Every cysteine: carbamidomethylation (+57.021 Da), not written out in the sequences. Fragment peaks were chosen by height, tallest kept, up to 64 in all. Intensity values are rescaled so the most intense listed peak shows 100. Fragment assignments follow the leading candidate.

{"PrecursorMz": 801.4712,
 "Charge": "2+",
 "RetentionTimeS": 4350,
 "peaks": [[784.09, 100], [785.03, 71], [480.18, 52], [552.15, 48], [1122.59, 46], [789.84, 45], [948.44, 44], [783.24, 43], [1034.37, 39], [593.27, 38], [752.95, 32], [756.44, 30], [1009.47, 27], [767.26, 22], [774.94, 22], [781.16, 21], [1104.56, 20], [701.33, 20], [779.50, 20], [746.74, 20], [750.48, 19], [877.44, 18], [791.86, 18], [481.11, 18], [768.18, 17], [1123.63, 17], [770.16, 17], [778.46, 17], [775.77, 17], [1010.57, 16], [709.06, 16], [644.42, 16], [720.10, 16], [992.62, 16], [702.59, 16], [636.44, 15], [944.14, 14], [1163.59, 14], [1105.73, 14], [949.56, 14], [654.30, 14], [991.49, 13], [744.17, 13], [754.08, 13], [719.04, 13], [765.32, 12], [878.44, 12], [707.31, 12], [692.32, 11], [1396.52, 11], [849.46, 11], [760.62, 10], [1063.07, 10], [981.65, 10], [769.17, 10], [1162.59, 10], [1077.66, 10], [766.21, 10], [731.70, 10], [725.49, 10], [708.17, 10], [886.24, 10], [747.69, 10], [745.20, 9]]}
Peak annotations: y4 = 480.18, b13 = 1122.59, y10 = 948.44, y5 = 593.27, b12 = 1009.47, b13-H2O = 1104.56, y9 = 877.44, y4 M+1 = 481.11, b13 M+1 = 1123.63, b9-H2O = 778.46, b12 M+1 = 1010.57, b13-H2O M+1 = 1105.73, y10 M+1 = 949.56, b7 = 654.30, b12-H2O = 991.49, y9 M+1 = 878.44, b8-H2O = 707.31, y6 = 692.32, y12 = 1162.59, b8 = 725.49
Peptide call: LLGGVTIAAGGVLPNIH
Confidence in the match: 0.90
Competing matches: -
Elemental formula: C73H124N20O20
Theoretical neutral mass: 1600.9301 Da
Precursor error: -1.4 ppm
Share of listed intensity explained: 31%
Observed mass: 1600.928 Da
Cleavage: one end was not made by the enzyme

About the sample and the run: The protease here was trypsin. Method used for fragmentation: CID. Expect fragment mass errors of up to 0.5 m/z.